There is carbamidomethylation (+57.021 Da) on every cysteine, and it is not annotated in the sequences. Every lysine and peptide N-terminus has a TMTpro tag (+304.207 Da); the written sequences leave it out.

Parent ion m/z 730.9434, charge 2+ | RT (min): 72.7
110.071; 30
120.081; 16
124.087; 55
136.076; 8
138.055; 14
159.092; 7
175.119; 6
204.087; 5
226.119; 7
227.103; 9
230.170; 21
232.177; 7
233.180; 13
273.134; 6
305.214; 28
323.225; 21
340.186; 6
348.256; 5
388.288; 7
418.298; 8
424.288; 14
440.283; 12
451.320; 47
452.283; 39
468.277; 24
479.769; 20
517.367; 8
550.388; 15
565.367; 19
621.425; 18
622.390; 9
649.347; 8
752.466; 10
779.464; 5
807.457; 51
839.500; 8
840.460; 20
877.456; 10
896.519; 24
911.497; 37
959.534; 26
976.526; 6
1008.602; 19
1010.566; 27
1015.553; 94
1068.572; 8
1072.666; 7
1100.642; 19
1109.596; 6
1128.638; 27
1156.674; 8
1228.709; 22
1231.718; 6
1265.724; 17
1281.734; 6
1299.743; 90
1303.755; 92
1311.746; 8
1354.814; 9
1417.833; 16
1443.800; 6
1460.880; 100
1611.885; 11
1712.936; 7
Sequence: FLGSMAVK - 0.99
Calculated mass: 1459.8718 Da
Intensity explained: 33%
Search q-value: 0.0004
Taxon: Rattus norvegicus
Observed mass: 1459.872 Da
Residues the ladder does not order: none
Assigned peaks:
imm F 120.081
whole tag 305.214
a(1) 424.288
y(1) 451.320
b(1) 452.283
y(2) 550.388
b(2) 565.367
y(3) 621.425
b(3) 622.390
y(4) 752.466
y(5) 839.500
b(5) 840.460
y(6) 896.519
b(6) 911.497
b(7) 1010.566
p 1460.880

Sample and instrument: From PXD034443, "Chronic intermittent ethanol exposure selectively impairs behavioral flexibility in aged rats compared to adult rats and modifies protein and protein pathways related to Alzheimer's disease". The material is from Rattus norvegicus. The sample: material: hippocampus; time: aged (70 weeks old at start); tmt mix: ethanol gavage and water gavage rats; fraction: 24. Enzyme used for proteolysis: trypsin. For these measurements the instrument was Q Exactive HF.